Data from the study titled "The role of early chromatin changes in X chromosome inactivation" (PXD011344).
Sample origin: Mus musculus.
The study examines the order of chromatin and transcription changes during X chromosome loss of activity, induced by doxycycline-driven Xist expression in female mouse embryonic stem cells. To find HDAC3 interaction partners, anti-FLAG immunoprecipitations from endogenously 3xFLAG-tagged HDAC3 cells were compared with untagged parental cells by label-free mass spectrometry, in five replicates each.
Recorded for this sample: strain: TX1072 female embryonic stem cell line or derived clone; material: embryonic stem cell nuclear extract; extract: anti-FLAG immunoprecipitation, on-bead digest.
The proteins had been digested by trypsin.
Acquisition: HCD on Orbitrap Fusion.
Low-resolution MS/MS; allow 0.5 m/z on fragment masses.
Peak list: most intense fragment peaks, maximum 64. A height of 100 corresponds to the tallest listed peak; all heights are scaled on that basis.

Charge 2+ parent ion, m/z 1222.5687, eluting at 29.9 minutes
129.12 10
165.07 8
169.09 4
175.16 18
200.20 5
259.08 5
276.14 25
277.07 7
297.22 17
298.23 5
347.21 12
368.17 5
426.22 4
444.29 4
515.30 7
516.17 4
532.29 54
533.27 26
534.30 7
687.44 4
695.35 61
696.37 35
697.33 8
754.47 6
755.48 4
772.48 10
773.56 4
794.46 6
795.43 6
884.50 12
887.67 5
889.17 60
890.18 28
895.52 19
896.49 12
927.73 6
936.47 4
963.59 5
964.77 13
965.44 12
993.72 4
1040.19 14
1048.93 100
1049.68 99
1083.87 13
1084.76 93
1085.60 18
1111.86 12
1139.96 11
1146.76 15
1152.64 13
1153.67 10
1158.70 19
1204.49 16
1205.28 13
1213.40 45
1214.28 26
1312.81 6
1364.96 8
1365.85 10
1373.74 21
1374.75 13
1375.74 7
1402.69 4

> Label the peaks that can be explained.
175.16 y1, 532.29 y4, 695.35 y5, 794.46 y6, 895.52 y7, 965.44 y16^2+, 1049.68 y18^2+, 1084.76 y19^2+, 276.14 b2, 347.21 b3, 444.29 b4, 772.48 b7, 259.08 b2-NH3, 426.22 b4-H2O, 754.47 b7-H2O, 1213.40 precursor-H2O^2+, 696.37 y5 isotope, 773.56 b7 isotope, 896.49 y7 isotope

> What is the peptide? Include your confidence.
FQAPAKESCVECQKTVYPMER, near certain

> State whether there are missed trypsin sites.
Yes: after K6 and K14 (2 in all).